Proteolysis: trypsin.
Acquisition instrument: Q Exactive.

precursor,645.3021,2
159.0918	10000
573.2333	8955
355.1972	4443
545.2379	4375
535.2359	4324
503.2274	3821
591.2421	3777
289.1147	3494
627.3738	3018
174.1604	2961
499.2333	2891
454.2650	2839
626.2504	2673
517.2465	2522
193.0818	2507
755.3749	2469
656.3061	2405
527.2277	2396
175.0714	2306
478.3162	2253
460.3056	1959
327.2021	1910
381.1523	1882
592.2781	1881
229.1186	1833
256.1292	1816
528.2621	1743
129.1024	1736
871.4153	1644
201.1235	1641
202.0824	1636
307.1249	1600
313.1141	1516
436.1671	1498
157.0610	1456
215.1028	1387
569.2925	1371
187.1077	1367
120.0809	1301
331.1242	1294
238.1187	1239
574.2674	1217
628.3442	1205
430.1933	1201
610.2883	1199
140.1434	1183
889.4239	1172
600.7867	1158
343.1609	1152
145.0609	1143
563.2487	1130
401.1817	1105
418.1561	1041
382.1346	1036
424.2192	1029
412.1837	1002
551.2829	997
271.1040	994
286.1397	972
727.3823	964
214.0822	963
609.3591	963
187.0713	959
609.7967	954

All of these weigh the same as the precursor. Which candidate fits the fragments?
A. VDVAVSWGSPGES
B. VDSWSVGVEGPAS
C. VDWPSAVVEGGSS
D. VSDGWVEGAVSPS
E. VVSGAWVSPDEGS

C fits best.

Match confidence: very high
Assignments: {"immonium W": 159.0918, "PSAV internal": 355.1972, "y_6": 535.2359, "y_4-H2O": 289.1147, "PSAVV internal": 454.2650, "y_2": 193.0818, "b_7": 755.3749, "b_6": 656.3061, "y_2-H2O": 175.0714, "PSA internal": 256.1292, "y_10-H2O": 871.4153, "GGS internal": 202.0824, "y_4": 307.1249, "y_5": 436.1671, "b_2": 215.1028, "a_2": 187.1077, "EGGS internal": 331.1242, "PSA-H2O internal": 238.1187, "y_10": 889.4239, "VEGG internal": 343.1609, "b_3": 401.1817, "y_5-H2O": 418.1561, "VEG internal": 286.1397, "a_7": 727.3823}